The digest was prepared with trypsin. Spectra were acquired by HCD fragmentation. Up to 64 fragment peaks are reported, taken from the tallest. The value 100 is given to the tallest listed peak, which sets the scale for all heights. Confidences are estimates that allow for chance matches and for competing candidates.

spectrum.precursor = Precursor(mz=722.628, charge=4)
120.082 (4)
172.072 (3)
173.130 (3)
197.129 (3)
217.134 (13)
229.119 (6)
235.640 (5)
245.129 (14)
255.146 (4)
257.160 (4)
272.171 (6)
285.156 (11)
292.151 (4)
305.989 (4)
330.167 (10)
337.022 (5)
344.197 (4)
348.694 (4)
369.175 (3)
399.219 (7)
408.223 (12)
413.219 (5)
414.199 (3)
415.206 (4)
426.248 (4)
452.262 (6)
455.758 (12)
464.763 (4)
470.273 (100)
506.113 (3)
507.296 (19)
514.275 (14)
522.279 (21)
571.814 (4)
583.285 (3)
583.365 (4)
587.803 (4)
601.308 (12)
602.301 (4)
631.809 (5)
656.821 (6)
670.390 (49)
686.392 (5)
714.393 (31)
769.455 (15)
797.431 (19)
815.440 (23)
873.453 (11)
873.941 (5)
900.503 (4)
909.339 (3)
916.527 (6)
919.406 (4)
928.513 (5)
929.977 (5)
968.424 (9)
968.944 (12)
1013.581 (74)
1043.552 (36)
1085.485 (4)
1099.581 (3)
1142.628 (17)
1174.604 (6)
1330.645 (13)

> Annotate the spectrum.
y2 +PR = 272.171, y4 +PT = 470.273, y4 2+ = 235.640, y5 +I = 583.365, y6 +S = 670.390, y7 +V = 769.455, y8 +F = 916.527, y9 +P = 1013.581, y9 2+ = 507.296, y10 +E = 1142.628, y10 2+ = 571.814, b4 = 415.206, b5 +V = 514.275, b6 +S = 601.308, b7 +L = 714.393, b8 +T = 815.440, b8 2+ = 408.223, b9 +L = 928.513, b9 2+ = 464.763, b10 +D = 1043.552, b10 2+ = 522.279, b11 +M = 1174.604, b11 2+ = 587.803, b17 2+ = 873.453, y2-NH3 = 255.146, y4-H2O = 452.262, b6-H2O 2+ = 292.151, b7-H2O 2+ = 348.694, b8-H2O = 797.431, b8-H2O 2+ = 399.219, b9-H2O 2+ = 455.758, b13-H2O = 1330.645, a7 = 686.392, internal-GN = 172.072, internal-PF-CO = 217.134, internal-LD = 229.119, internal-PF = 245.129, internal-LGN = 285.156, internal-TLD = 330.167, internal-PFV = 344.197, internal-GNIE = 414.199, F immonium = 120.082

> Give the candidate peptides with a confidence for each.
#1 RGSNVSLTLDMSSLGNIEPFVSIPTPR, probability 99%